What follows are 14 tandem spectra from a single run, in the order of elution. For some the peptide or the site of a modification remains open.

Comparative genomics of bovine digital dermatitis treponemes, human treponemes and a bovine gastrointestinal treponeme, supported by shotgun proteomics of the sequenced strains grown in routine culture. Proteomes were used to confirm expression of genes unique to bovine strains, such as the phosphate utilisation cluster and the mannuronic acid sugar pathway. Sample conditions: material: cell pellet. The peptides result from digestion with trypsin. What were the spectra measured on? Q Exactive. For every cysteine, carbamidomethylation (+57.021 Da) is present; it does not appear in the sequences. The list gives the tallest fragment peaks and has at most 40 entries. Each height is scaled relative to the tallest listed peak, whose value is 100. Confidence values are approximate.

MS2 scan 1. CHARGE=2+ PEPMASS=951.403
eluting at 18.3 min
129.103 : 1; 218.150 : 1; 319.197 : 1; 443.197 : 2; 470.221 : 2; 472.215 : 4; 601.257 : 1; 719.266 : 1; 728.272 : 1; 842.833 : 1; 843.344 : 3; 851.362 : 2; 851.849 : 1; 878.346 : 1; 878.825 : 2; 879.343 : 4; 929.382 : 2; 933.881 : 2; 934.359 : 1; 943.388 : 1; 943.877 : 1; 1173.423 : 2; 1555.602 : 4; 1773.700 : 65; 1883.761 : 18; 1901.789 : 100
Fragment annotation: 129.10 -> y1-18 | 218.15 -> y2 | 319.20 -> y3 | 470.22 -> y4 | 472.22 -> b4 | 601.26 -> b5 | 842.83 -> b15^2+ | 851.36 -> y15^2+ | 878.35 -> b16^2+ | 1901.79 -> precursor
Proposed peptides:
1. AERDEQNMGNASEETAK and a sodium ion in place of a proton (+21.982 Da), position not fixed by the fragments | 40%
2. something else | 60%

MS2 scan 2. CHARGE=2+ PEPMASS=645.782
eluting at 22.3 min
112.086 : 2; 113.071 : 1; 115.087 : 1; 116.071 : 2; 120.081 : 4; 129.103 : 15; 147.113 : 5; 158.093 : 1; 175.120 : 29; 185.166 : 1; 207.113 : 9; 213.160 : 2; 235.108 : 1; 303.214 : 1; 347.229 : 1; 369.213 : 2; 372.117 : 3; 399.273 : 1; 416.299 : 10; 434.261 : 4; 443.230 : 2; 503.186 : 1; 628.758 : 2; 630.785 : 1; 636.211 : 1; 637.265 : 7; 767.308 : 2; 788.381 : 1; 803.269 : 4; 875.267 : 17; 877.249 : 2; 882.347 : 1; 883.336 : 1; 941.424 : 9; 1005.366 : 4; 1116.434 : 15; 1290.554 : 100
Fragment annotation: 112.09 -> immonium R-17 | 120.08 -> immonium F | 158.09 -> y1-17 | 175.12 -> y1 | 207.11 -> a2 | 235.11 -> b2 | 303.21 -> y2 | 399.27 -> y3-17 | 416.30 -> y3 | 637.27 -> precursor-17^2+ | 875.27 -> b7 | 941.42 -> y7 | 1116.43 -> b9 | 1290.55 -> precursor
Proposed peptides:
1. SFDNNCDLKR plus a sodium ion in place of a proton (+21.982 Da), site not determined | 90%

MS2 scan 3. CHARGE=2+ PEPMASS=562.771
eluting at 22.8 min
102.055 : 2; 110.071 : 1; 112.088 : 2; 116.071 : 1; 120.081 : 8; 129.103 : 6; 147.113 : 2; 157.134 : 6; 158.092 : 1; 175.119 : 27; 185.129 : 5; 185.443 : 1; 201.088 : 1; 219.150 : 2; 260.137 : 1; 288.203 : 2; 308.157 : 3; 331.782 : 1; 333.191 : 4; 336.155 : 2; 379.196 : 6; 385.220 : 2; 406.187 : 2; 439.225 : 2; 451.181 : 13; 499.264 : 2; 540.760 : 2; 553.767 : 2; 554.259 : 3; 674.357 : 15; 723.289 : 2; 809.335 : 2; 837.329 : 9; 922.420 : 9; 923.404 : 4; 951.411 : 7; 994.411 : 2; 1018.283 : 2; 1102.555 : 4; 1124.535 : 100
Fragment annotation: 112.09 -> immonium R-17 | 157.13 -> a2 | 158.09 -> y1-17 | 175.12 -> y1 | 185.13 -> b2 | 288.20 -> y2 | 308.16 -> a3 | 336.16 -> b3 | 385.22 -> y3-17 | 451.18 -> b4 | 499.26 -> y4-17 | 553.77 -> precursor-18^2+ | 554.26 -> precursor-17^2+ | 674.36 -> y6 | 723.29 -> b7 | 809.34 -> a8 | 837.33 -> b8 | 994.41 -> y9-17 | 1124.54 -> precursor
Proposed peptides:
1. IAEDGTNNIR plus a sodium ion in place of a proton (+21.982 Da), site not determined | 90%

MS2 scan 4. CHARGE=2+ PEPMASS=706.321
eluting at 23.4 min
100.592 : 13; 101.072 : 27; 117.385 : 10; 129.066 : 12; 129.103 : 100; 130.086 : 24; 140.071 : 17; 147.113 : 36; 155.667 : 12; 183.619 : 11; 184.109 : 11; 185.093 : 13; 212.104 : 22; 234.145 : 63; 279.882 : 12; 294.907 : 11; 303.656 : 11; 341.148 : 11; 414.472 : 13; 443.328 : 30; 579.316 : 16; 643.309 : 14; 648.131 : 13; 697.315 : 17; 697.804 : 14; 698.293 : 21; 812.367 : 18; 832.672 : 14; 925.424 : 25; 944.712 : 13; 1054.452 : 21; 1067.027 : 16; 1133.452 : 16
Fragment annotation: 101.07 -> a1 | 129.10 -> y1-18 | 130.09 -> y1-17 | 147.11 -> y1 | 212.10 -> b2-18 | 234.15 -> y2 | 341.15 -> b3-17 | 697.32 -> precursor-18^2+ | 697.80 -> precursor-17^2+ | 698.29 -> y6 | 925.42 -> y8 | 1054.45 -> y9
Proposed peptides:
1. QTQELNPESESK + a sodium ion in place of a proton (+21.982 Da) (site open) | 40%
2. something else | 60%

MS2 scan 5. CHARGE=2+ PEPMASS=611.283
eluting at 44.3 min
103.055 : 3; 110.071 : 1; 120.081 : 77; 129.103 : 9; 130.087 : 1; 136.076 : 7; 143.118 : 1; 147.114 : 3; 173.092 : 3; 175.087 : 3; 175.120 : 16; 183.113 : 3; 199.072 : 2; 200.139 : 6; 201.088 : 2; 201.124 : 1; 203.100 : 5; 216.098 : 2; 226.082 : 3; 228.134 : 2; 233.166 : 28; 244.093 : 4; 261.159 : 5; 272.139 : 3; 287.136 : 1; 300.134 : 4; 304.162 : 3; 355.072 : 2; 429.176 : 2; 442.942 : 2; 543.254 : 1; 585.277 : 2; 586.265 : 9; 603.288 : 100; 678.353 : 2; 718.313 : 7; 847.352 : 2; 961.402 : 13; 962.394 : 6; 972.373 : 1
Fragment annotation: 120.08 -> immonium F | 175.12 -> y1 | 200.14 -> internal LN-28 | 216.10 -> internal NE-28 | 226.08 -> internal NE-18 | 228.13 -> internal LN | 233.17 -> a2 | 244.09 -> internal NE | 261.16 -> b2 | 272.14 -> internal PW(ox)-28 | 287.14 -> y2-17 | 300.13 -> internal PW(ox) | 304.16 -> y2 | 429.18 -> internal PW(ox)E | 585.28 -> y4-18 | 586.27 -> y4-17 | 603.29 -> y4 | 718.31 -> y5 | 847.35 -> y6 | 961.40 -> y7
Proposed peptides:
1. FLNEDPW(ox)ER | 70%
2. something else | 30%

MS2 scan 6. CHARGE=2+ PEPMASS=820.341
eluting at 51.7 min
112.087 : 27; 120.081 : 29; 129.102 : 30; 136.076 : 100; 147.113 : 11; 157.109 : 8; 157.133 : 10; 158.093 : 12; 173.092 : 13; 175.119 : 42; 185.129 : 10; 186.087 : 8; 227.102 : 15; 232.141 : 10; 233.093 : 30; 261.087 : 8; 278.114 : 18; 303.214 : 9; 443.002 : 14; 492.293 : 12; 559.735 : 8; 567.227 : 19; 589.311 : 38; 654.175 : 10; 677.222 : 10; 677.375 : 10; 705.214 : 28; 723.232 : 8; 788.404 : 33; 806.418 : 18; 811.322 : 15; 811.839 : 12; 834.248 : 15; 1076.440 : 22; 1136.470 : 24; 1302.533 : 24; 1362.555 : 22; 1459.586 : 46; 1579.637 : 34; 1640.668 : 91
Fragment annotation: 112.09 -> immonium R-17 | 120.08 -> immonium F | 136.08 -> immonium Y | 157.11 -> y1-18 | 158.09 -> y1-17 | 175.12 -> y1 | 186.09 -> internal AN | 227.10 -> internal PE | 232.14 -> y2 | 261.09 -> b2-17 | 278.11 -> b2 | 492.29 -> y4 | 559.74 -> y9-18^2+ | 589.31 -> y5-17 | 677.38 -> y6 | 788.40 -> y7-18 | 806.42 -> y7 | 1136.47 -> y9 | 1362.56 -> y11 | 1459.59 -> y12-17
Proposed peptides:
1. YNPEYEEANFLGR and a calcium ion in place of two protons (+37.947 Da), position not fixed by the fragments | 90%

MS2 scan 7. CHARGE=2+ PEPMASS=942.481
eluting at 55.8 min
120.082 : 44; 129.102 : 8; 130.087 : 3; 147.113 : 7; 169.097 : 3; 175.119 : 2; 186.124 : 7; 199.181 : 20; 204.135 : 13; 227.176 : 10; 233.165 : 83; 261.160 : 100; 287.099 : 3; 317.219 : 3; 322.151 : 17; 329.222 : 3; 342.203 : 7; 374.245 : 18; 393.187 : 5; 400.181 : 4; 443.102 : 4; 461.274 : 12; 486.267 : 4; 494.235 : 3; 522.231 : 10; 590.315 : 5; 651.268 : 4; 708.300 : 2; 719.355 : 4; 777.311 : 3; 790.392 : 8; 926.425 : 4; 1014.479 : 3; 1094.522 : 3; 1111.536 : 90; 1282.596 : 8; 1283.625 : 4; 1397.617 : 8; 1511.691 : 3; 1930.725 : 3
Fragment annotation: 120.08 -> immonium F | 129.10 -> y1-18 | 130.09 -> y1-17 | 147.11 -> y1 | 169.10 -> internal PA | 186.12 -> y2-18 | 199.18 -> internal II-28 | 204.14 -> y2 | 227.18 -> internal II | 233.17 -> a2 | 261.16 -> b2 | 287.10 -> internal DGN | 317.22 -> y3 | 322.15 -> internal PAH(ox) | 342.20 -> internal IID | 374.25 -> b3 | 393.19 -> internal PAH(ox)A | 400.18 -> internal IDGN | 461.27 -> y5 | 522.23 -> internal PAH(ox)AE | 590.32 -> y6 | 719.36 -> y7 | 790.39 -> y8 | 926.43 -> y9-17 | 1014.48 -> y10 | 1094.52 -> y11-17 | 1111.54 -> y11 | 1282.60 -> y13 | 1397.62 -> y14
Proposed peptides:
1. FIIIDGNPAH(ox)AEEGSLGK | 75%
2. something else | 25%

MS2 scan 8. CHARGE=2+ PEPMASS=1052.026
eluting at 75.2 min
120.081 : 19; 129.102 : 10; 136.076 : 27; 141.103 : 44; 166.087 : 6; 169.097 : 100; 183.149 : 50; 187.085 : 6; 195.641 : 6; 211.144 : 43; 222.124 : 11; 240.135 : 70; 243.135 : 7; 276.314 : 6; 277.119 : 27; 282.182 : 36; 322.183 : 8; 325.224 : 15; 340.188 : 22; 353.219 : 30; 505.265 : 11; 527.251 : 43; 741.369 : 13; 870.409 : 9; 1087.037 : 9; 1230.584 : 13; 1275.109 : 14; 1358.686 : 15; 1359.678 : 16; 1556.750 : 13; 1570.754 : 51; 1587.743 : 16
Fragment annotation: 120.08 -> immonium F | 136.08 -> immonium Y | 141.10 -> a2 | 166.09 -> y1 | 169.10 -> b2 | 183.15 -> internal LP-28 | 211.14 -> internal LP | 222.12 -> b3-18 | 240.14 -> b3 | 282.18 -> internal PAL | 325.22 -> a4 | 353.22 -> b4 | 527.25 -> y4 | 741.37 -> y6 | 870.41 -> y7 | 1230.58 -> y10 | 1358.69 -> y11 | 1359.68 -> y11 isotope | 1570.75 -> y13-17 | 1587.74 -> y13
Proposed peptides:
1. APALYNDKFNVETLPLEF with a sodium ion in place of a proton (+21.982 Da) (unlocalised) | 90%

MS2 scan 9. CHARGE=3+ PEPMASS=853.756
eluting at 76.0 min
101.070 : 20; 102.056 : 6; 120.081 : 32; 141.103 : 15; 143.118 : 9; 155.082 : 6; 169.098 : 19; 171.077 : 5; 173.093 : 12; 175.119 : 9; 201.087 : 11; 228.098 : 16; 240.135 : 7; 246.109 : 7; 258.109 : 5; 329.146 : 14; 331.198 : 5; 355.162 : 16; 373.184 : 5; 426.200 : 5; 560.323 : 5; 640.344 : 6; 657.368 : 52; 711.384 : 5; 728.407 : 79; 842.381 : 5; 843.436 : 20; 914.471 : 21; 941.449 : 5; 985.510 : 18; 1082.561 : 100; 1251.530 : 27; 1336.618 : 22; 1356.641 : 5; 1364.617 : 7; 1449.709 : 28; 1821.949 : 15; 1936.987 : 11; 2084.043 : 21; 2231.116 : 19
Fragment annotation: 101.07 -> immonium Q | 102.06 -> immonium E | 120.08 -> immonium F | 141.10 -> internal PA-28 | 155.08 -> internal PG | 169.10 -> internal PA | 173.09 -> a2 | 175.12 -> y1 | 201.09 -> b2 | 240.14 -> internal PAA | 258.11 -> internal EQ | 329.15 -> b3 | 355.16 -> internal PAAD | 373.18 -> y3-17 | 426.20 -> internal PAADA | 640.34 -> y6-17 | 657.37 -> y6 | 711.38 -> y7-17 | 728.41 -> y7 | 843.44 -> y8 | 914.47 -> y9 | 985.51 -> y10 | 1082.56 -> y11 | 1251.53 -> b11 | 1336.62 -> a12 | 1364.62 -> b12 | 1936.99 -> y19 | 2084.04 -> y20 | 2231.12 -> y21
Proposed peptides:
1. AEQFFDSTFVGILPAADAPGINTR plus a sodium ion in place of a proton (+21.982 Da), site not determined | 90%

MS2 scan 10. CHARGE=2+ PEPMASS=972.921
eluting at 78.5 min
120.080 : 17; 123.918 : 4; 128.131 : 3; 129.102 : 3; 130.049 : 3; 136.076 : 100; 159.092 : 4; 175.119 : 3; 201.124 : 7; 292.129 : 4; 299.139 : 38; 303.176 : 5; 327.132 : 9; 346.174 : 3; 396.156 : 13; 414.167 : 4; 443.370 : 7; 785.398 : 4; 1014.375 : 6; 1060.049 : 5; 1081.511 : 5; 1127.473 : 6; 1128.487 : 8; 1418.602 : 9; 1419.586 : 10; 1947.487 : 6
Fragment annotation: 120.08 -> immonium F | 130.05 -> y1-18 | 136.08 -> immonium Y | 201.12 -> internal SL | 292.13 -> internal YQ | 299.14 -> a2 | 327.13 -> b2 | 396.16 -> b3-18 | 414.17 -> b3 | 1014.38 -> y8 | 1127.47 -> y9 | 1418.60 -> y11
Proposed peptides:
1. YYSLYQLYGQGYFEE with a sodium ion in place of a proton (+21.982 Da); the site is not settled | 40%
2. something else | 60%

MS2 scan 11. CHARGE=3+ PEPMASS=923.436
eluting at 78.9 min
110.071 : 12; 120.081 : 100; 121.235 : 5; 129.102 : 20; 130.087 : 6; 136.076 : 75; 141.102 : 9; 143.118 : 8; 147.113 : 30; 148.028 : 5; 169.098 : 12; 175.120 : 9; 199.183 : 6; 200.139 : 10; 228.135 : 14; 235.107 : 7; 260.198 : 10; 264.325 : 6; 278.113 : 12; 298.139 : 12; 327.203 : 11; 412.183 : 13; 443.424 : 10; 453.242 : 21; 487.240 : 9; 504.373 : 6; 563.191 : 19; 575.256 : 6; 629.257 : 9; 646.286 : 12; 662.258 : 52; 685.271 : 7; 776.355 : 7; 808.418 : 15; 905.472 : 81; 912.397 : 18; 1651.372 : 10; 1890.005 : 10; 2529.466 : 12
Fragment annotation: 110.07 -> immonium H | 120.08 -> immonium F | 129.10 -> y1-18 | 130.09 -> y1-17 | 136.08 -> immonium Y | 141.10 -> internal PA-28 | 147.11 -> y1 | 169.10 -> internal PA | 235.11 -> internal SF | 260.20 -> y2 | 278.11 -> internal NY | 298.14 -> internal PAE | 412.18 -> internal PAEN | 453.24 -> y8^2+ | 563.19 -> b5 | 646.29 -> internal PAENYA | 662.26 -> b6 | 808.42 -> y7 | 905.47 -> y8 | 912.40 -> b8
Proposed peptides:
1. MNGYN(-nh3)VLHPMGFDSFGLPAENYAIK | 20%
2. MN(-nh3)GYNVLHPMGFDSFGLPAENYAIK | 20%
3. something else | 60%
The fragments leave the site open.

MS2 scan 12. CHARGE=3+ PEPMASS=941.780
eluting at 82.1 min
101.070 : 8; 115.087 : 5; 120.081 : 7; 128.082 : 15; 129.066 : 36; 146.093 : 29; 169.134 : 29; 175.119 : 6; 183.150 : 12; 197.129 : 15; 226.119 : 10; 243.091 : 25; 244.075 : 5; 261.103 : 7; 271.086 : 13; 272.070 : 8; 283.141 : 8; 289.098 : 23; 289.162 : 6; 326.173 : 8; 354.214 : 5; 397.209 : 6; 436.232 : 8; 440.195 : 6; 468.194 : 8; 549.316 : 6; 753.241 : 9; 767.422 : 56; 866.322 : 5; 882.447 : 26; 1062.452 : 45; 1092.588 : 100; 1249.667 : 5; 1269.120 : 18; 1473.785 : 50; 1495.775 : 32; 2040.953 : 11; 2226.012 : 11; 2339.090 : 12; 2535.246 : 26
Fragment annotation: 101.07 -> a1 | 120.08 -> immonium F | 169.13 -> internal PV-28 | 175.12 -> y1 | 197.13 -> internal PV | 226.12 -> internal PQ | 261.10 -> a2 | 271.09 -> b2-18 | 272.07 -> b2-17 | 283.14 -> internal PQG | 289.10 -> b2 | 289.16 -> y3 | 326.17 -> internal PID | 397.21 -> internal PIDA | 436.23 -> y4 | 468.19 -> b4-17 | 549.32 -> y5 | 767.42 -> y7 | 882.45 -> y8 | 1092.59 -> y10 | 1473.79 -> y14 | 2226.01 -> y20 | 2339.09 -> y21 | 2535.25 -> y23
Proposed peptides:
1. QCPVIADNWEDPQGVPIDAFLFGGR and a sodium ion in place of a proton (+21.982 Da), position not fixed by the fragments | 40%
2. something else | 60%

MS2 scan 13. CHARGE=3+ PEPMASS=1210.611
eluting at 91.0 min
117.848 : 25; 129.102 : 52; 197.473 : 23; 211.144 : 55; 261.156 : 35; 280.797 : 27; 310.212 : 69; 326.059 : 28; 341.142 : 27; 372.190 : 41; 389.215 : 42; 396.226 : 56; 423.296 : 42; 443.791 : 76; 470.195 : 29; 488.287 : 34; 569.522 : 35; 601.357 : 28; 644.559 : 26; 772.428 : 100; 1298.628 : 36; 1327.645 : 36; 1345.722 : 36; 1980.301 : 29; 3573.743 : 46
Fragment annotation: 129.10 -> y1-18 | 261.16 -> y2 | 310.21 -> internal PIV | 372.19 -> y3-17 | 389.22 -> y3 | 396.23 -> b4 | 423.30 -> internal PIVI | 488.29 -> y4 | 601.36 -> y5 | 772.43 -> y7 | 1327.65 -> y12-17
Proposed peptides:
1. NAPIVILDEATSYIDPENESIMQEAIGNLVQNK with an M+1 precursor | 60%
2. something else | 40%

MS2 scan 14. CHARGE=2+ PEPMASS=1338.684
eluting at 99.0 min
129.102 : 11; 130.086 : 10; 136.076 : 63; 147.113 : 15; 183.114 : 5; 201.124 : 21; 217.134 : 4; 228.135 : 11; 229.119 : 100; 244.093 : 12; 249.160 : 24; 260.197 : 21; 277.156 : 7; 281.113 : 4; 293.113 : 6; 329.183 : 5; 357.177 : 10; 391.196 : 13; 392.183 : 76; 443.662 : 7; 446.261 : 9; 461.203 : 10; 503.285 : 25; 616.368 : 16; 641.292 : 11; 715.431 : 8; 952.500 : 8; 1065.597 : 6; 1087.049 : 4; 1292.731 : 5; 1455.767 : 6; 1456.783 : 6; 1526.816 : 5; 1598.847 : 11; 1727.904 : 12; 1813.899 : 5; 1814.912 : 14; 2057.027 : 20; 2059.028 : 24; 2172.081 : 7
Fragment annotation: -
Proposed peptides: no confident match